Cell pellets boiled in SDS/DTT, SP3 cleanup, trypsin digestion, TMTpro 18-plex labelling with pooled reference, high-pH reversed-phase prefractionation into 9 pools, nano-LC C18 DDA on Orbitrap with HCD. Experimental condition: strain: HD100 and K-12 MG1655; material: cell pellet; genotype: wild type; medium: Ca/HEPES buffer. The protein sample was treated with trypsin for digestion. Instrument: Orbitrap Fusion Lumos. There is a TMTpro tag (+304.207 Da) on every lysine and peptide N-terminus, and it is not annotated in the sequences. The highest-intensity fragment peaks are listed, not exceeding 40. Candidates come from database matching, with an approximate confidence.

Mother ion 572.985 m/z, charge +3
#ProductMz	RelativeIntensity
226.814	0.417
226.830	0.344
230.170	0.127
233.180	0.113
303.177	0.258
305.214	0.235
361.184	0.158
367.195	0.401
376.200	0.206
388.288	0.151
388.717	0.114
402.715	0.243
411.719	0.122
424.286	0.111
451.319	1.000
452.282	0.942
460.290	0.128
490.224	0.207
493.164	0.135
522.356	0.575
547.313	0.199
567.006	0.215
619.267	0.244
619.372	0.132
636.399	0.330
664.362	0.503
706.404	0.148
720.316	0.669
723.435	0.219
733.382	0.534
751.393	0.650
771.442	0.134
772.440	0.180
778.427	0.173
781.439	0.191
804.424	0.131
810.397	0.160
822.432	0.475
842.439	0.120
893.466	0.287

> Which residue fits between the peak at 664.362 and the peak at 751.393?
The peaks are 87.031 apart, matching serine (S) with residue mass 87.032.

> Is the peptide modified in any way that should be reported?
No modification to report.

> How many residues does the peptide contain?
11 amino acid residues.

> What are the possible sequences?
FPDSAATSNAK
Posterior probability: 99%
Not ruled out: n/a

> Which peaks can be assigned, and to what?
{"305.21": "tag ion", "424.29": "a1", "451.32": "y1", "452.28": "b1", "522.36": "y2", "619.37": "y3-NH3", "636.40": "y3", "664.36": "b3", "706.40": "y4-NH3", "723.44": "y4", "733.38": "b4-H2O", "751.39": "b4", "804.42": "b5-H2O", "822.43": "b5", "893.47": "b6"}

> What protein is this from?
Histidine kinase domain-containing protein (Bd3491, Q6MHP9), residues 374 to 384.

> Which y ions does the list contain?
y1, y2, y3 and y4.

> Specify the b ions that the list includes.
b1, b3, b4, b5 and b6.

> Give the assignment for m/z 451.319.
m/z 451.319 = y1; the last residue (K), charge 1+.